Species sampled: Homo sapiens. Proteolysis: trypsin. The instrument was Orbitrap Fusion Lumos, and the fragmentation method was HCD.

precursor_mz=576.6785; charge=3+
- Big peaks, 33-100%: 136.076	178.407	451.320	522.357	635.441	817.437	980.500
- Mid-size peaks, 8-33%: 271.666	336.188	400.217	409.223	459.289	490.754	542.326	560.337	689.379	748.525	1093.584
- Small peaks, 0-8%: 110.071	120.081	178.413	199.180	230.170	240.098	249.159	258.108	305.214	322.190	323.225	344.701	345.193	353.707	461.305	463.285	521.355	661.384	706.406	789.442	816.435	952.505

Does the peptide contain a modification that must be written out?
Yes, it bears a TMTpro tag on the N-terminus and a TMTpro tag on K10.

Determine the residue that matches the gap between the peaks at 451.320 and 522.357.
The two peaks differ by 71.037; this matches alanine (A), residue mass 71.037.

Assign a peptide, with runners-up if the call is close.
[TMTpro]-PGTEQYLLAK[TMTpro] (99%)

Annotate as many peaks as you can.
[(817.44, "b5"), (522.36, "y2"), (136.08, "imm. Y"), (451.32, "y1"), (635.44, "y3"), (980.50, "b6"), (689.38, "b4"), (560.34, "b3"), (748.53, "y4"), (1093.58, "b7"), (542.33, "b3-H2O"), (459.29, "b2"), (952.51, "a6"), (305.21, "intact tag"), (240.10, "EQ-H2O internal"), (789.44, "a5"), (258.11, "EQ internal"), (661.38, "a4")]

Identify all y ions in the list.
y1, y2, y3 and y4.